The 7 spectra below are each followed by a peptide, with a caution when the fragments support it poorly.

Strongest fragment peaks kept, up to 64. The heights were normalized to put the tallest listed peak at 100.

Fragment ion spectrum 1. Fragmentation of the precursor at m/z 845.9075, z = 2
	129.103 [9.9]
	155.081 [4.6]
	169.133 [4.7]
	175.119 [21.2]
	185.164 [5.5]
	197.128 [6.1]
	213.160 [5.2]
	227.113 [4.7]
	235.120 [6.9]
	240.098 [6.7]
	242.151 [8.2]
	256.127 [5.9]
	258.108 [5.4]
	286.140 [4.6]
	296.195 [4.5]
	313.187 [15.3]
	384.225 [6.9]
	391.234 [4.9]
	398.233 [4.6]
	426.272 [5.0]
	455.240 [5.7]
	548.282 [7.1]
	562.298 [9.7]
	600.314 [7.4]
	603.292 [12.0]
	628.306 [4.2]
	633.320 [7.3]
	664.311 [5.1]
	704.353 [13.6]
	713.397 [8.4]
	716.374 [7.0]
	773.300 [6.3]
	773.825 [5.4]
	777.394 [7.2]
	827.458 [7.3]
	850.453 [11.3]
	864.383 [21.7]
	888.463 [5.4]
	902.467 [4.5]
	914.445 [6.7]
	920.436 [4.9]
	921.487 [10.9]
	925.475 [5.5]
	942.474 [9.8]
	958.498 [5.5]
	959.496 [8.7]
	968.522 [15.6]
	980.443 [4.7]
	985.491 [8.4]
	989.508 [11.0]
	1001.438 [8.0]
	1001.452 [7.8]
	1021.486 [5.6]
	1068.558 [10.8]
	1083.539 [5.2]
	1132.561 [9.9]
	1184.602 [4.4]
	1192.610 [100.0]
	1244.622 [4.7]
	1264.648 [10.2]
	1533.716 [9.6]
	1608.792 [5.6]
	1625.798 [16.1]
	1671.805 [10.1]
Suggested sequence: VSDQQFAHLNDM(ox)LR at M+1
Confidence: 90%
Matched intensity: 18%
Explained peaks: 175.12 [y1+], 850.45 [y7-CH4SO+], 921.49 [y8-CH4SO+], 1068.56 [y9-CH4SO+], 1132.56 [y9+], 713.40 [y6-CH4SO+], 985.49 [y8+], 600.31 [y5-CH4SO+], 777.39 [y6+], 914.45 [y7+], 664.31 [y5+]

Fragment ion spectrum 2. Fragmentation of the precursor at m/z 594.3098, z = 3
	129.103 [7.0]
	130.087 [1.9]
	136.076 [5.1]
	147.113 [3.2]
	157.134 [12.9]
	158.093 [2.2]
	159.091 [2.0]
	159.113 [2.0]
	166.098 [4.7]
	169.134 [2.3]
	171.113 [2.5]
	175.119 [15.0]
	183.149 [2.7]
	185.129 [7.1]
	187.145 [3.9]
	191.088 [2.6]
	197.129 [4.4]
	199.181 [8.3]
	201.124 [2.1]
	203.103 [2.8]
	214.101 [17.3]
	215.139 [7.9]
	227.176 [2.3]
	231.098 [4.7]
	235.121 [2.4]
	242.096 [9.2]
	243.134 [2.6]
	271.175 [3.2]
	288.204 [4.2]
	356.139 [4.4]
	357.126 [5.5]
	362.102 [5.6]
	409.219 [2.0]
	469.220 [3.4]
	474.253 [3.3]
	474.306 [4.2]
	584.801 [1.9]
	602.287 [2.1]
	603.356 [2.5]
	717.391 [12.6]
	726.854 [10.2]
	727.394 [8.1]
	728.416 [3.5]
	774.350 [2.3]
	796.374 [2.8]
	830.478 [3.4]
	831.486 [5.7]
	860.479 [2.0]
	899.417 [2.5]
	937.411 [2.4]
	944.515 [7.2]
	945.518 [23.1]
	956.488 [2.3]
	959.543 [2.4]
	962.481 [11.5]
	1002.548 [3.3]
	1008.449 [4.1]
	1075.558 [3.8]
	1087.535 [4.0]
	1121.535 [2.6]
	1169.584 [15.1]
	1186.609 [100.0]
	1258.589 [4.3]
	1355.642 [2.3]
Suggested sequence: LTIPPHLAYGDQGAGGGR at M+1
Confidence: 99%
Matched intensity: 16%
Explained peaks: 175.12 [y1+], 726.85 [y15++], 215.14 [b2+], 136.08 [Y immonium], 197.13 [b2-H2O+], 1258.59 [y13+], 1008.45 [y11+], 187.15 [a2+], 1121.54 [y12+], 937.41 [y10+], 1355.64 [y14+], 774.35 [y9+], 158.09 [y1-NH3+]

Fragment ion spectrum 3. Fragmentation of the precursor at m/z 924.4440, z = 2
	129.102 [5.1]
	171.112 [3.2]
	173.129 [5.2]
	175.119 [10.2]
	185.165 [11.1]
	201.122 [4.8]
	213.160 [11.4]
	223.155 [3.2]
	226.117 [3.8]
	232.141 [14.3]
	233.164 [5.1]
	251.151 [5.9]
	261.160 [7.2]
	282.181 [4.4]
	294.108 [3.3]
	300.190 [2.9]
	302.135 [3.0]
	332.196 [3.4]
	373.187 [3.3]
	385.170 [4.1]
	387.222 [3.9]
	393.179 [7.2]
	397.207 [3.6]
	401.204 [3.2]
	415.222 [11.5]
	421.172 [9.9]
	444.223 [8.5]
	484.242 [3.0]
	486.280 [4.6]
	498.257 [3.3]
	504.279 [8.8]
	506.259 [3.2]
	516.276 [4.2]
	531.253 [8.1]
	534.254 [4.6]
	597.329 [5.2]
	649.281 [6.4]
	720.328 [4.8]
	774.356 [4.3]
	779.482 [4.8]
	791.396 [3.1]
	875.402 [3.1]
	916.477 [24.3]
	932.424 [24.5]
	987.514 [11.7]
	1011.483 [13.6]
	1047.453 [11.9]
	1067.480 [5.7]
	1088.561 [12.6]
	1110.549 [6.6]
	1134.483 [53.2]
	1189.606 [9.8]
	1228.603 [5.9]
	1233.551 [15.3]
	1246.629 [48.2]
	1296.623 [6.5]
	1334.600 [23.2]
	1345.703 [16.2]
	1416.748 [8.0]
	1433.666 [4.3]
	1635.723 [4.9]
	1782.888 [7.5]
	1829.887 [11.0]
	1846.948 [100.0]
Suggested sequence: VLSDVTVSN(deam)GTGWSPDGR
Confidence: 99%
Matched intensity: 37%
Explained peaks: 1134.48 [y11+], 932.42 [y9+], 1334.60 [y13+], 1233.55 [y12+], 232.14 [y2+], 1047.45 [y10+], 415.22 [b4+], 213.16 [b2+], 185.17 [a2+], 175.12 [y1+], 444.22 [y4+], 531.25 [y5+], 597.33 [b6-H2O+], 1635.72 [y16+], 282.18 [b3-H2O+], 774.36 [y7+], 1433.67 [y14+], 387.22 [a4+], 397.21 [b4-H2O+], 875.40 [y8+], 302.14 [int SDV], 300.19 [b3+]

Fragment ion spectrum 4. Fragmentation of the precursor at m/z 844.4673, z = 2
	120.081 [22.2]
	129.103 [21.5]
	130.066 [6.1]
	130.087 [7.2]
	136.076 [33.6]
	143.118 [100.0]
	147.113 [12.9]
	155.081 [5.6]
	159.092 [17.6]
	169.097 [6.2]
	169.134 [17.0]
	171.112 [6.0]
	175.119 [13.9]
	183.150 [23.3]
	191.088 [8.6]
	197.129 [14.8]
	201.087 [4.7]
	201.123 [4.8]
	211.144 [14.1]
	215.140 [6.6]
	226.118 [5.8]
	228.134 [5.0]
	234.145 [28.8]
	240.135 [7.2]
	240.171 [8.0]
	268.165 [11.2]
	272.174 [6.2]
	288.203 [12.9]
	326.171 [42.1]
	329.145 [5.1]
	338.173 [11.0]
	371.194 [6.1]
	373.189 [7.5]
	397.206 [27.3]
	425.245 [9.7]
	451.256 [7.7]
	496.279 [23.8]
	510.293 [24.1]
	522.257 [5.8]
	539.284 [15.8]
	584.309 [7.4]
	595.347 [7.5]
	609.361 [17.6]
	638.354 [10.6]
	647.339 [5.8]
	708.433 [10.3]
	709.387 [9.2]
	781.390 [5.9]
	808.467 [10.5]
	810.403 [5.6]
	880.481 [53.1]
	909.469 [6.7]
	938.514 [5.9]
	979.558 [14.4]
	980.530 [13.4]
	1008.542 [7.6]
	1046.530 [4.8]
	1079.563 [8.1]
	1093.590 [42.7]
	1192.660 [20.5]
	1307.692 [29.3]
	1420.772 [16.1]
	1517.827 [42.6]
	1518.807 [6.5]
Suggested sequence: (cam)-LPLDVNVGDVVLYSK
Confidence: 85%
Matched intensity: 72%
Explained peaks: 143.12 [a1+], 880.48 [y8+], 1093.59 [y10+], 1517.83 [y14+], 326.17 [int PLD], 136.08 [Y immonium], 1307.69 [y12+], 234.15 [y2+], 397.21 [y3+], 510.29 [y4+], 496.28 [b4+], 183.15 [int PL-CO], 129.10 [y1-H2O+], 1192.66 [y11+], 609.36 [y5+], 1420.77 [y13+], 539.28 [int PLDVN], 979.56 [y9+], 211.14 [int PL], 147.11 [y1+], 268.17 [b2+], 638.35 [int PLDVNV], 808.47 [b7+], 708.43 [y6+], 709.39 [b6+], 1079.56 [b10+], 240.17 [a2+], 595.35 [b5+], 130.09 [y1-NH3+], 371.19 [int VGDV], 171.11 [b1+], 329.15 [int DVN]

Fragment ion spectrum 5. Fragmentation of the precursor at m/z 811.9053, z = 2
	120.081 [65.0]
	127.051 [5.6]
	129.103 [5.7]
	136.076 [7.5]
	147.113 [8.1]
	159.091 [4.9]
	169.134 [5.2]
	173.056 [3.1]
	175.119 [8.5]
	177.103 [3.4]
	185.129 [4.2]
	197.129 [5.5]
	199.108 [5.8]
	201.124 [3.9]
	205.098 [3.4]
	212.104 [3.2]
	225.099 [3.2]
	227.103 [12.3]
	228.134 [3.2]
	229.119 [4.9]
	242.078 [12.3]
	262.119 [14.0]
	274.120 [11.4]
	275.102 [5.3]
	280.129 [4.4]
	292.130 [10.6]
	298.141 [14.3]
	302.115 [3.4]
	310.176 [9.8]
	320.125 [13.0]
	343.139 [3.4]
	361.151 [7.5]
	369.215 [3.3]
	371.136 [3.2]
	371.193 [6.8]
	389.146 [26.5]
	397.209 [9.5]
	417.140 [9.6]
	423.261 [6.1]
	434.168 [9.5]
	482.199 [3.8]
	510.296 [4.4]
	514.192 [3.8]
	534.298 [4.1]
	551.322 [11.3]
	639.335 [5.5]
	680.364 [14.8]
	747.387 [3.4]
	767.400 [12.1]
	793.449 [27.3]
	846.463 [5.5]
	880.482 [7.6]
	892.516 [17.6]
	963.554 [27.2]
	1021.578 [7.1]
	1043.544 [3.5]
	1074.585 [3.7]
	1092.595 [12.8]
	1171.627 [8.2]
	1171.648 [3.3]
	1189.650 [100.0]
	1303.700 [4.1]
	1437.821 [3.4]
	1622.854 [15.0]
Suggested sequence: N(deam)GFNPEAVLEQLYK
Confidence: 95%
Matched intensity: 70%
Explained peaks: 1189.65 [y10+], 120.08 [F immonium], 793.45 [y6+], 963.55 [y8+], 892.52 [y7+], 680.36 [y5+], 298.14 [int PEA], 262.12 [int FN], 320.13 [b3+], 1092.60 [y9+], 227.10 [int PE], 551.32 [y4+], 292.13 [a3+], 310.18 [y2+], 417.14 [b4-NH3+], 434.17 [b4+], 397.21 [int PEAV], 147.11 [y1+], 136.08 [Y immonium], 371.19 [int LEQ], 423.26 [y3+], 199.11 [int PE-CO], 129.10 [y1-H2O+], 639.34 [int PEAVLE], 280.13 [int PEA-H2O], 510.30 [int PEAVL], 1303.70 [y11+], 534.30 [y4-NH3+], 514.19 [b5-NH3+], 1074.59 [y9-H2O+], 205.10 [int GF], 177.10 [int GF-CO], 302.12 [b3-H2O+], 212.10 [int NP], 173.06 [b2+]

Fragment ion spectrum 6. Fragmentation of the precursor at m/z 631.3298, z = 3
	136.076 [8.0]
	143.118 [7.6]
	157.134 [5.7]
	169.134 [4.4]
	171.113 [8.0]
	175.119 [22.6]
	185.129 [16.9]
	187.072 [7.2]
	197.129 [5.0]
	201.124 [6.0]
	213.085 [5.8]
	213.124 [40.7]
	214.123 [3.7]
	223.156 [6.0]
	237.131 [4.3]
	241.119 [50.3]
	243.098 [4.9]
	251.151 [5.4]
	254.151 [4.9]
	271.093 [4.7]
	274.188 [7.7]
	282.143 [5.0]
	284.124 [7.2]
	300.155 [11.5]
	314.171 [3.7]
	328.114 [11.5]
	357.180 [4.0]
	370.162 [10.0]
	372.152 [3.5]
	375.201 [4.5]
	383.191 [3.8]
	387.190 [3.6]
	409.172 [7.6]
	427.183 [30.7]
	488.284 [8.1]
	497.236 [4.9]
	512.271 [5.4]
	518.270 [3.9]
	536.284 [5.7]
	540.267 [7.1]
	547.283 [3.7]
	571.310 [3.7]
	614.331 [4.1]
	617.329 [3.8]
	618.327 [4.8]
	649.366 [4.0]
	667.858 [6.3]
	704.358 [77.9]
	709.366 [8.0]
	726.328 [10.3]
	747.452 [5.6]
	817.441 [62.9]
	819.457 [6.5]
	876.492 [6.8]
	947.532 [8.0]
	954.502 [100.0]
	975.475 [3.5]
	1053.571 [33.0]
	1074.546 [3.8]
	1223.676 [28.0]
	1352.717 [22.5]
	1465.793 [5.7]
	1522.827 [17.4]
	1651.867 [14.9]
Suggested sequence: (+26)-VDEGIEGLVHISELAER
Confidence: 85%
Matched intensity: 80%
Explained peaks: 954.50 [y8+], 704.36 [y6+], 817.44 [y7+], 241.12 [b2+], 213.12 [a2+], 1053.57 [y9+], 427.18 [b4+], 1223.68 [y11+], 175.12 [y1+], 1352.72 [y12+], 1522.83 [y14+], 185.13 [int LA], 1651.87 [y15+], 300.16 [int EGI], 726.33 [b7+], 370.16 [b3+], 488.28 [y4+], 171.11 [int GI], 409.17 [b4-H2O+], 143.12 [int GI-CO], 187.07 [int EG], 540.27 [b5+], 667.86 [y12-H2O++], 201.12 [int IS], 223.16 [int HI-CO], 157.13 [int LA-CO], 1465.79 [y13+], 512.27 [a5+], 251.15 [int HI], 282.14 [int EGI-H2O], 375.20 [y3+], 357.18 [int GIEG], 617.33 [y5+], 314.17 [int ELA]

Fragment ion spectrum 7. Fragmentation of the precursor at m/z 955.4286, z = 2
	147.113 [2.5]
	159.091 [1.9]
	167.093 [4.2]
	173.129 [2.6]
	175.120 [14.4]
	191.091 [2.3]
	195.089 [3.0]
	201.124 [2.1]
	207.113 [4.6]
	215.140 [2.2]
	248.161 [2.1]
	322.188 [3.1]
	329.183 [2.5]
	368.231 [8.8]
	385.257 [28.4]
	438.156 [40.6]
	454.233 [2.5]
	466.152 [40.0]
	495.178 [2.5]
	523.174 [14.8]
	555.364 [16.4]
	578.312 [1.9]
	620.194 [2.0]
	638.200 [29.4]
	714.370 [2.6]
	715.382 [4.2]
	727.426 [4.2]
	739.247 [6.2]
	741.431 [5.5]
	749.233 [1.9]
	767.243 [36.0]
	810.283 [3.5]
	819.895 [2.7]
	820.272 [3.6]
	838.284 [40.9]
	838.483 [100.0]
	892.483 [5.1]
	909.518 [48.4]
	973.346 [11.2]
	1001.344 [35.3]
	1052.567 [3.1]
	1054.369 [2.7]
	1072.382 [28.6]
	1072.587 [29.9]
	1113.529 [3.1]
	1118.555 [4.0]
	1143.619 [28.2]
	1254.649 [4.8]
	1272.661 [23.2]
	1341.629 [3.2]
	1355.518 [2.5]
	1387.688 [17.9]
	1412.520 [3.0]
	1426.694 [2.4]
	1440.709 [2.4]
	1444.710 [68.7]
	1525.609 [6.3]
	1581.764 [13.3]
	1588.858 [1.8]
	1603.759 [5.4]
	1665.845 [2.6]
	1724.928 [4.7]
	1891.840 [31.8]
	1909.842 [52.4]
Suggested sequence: C(pyrocam)GAGHGDEAYAPGEGIPLR
Confidence: 70%
Explained peaks: 838.48 [y8+], 1444.71 [y14+], 909.52 [y9+], 838.28 [b9+], 438.16 [a5+], 466.15 [b5+], 767.24 [b8+], 1001.34 [b10+], 1072.59 [y10+], 638.20 [b7+], 1072.38 [b11+], 385.26 [y3+], 1143.62 [y11+], 1272.66 [y12+], 1387.69 [y13+], 555.36 [y5+], 523.17 [b6+], 175.12 [y1+], 1581.76 [y15+], 973.35 [a10+], 368.23 [y3-NH3+], 1525.61 [b16+], 739.25 [a8+], 741.43 [y7+], 1254.65 [y12-H2O+], 167.09 [int GH-CO], 820.27 [b9-H2O+], 810.28 [a9+], 1412.52 [b15+], 195.09 [int GH], 819.90 [y16++], 1054.37 [b11-H2O+], 495.18 [a6+], 454.23 [int PGEGI], 1426.69 [y14-H2O+], 620.19 [b7-H2O+], 749.23 [b8-H2O+]

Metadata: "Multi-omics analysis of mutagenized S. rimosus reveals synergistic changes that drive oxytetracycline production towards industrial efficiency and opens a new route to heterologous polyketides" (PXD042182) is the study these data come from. The sample was obtained from Streptomyces rimosus subsp. rimosus. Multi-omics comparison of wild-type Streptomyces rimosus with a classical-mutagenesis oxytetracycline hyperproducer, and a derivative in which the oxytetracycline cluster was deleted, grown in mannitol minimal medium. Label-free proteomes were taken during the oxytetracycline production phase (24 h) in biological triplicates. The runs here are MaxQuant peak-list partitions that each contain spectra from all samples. Protease for the digest: trypsin. Spectra were acquired on Q Exactive HF. Where isotope peaks gave a fragment's charge, it was converted to its singly charged m/z.